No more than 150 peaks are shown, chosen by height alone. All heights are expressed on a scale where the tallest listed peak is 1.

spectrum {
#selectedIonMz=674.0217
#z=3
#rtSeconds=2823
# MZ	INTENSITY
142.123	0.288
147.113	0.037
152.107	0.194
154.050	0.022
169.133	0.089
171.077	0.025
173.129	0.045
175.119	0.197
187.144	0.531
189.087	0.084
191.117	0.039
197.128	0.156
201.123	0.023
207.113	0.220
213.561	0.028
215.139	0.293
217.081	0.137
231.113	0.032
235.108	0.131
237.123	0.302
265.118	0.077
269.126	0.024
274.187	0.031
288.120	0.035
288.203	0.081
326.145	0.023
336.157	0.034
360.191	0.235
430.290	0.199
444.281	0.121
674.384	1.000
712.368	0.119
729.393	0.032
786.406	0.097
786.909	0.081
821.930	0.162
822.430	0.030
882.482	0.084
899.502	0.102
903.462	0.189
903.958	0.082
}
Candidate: LTYAGNTASLEGLPSDRVR (90%)
Mods: none; Elemental formula: C86H142N26O30; Monoisotopic mass: 2019.0385 Da; Mass error: +2.4 ppm; Matched intensity: 60%; Cleavages seen: 8 of 18; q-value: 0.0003; Measured neutral mass: 2019.043 Da
Peak assignments: y1+ = 175.119, y2+ = 274.187, y3+ = 430.290, y6+ = 729.393, y8+ = 899.502, y15++ = 786.406, y16++ = 821.930, y17++ = 903.462, b2+ = 215.139, y6-NH3+ = 712.368, y8-NH3+ = 882.482, b2-H2O+ = 197.128, b3-H2O+ = 360.191, a2+ = 187.144, internal-SL-CO = 173.129, internal-SL = 201.123, internal-YA-CO = 207.113, internal-YA = 235.108, internal-TY-CO = 237.123, internal-TY = 265.118, internal-TYA = 336.157, y15++ isotope = 786.909, y16++ isotope = 822.430, y17++ isotope = 903.958

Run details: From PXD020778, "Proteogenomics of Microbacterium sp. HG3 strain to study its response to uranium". The sample was taken from Microbacterium sp. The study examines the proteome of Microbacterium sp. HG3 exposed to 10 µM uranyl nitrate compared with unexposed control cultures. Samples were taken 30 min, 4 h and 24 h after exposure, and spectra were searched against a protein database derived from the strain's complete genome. The sample: strain: HG3. Protein cleavage by trypsin. Mass spectrometer used: Q Exactive HF.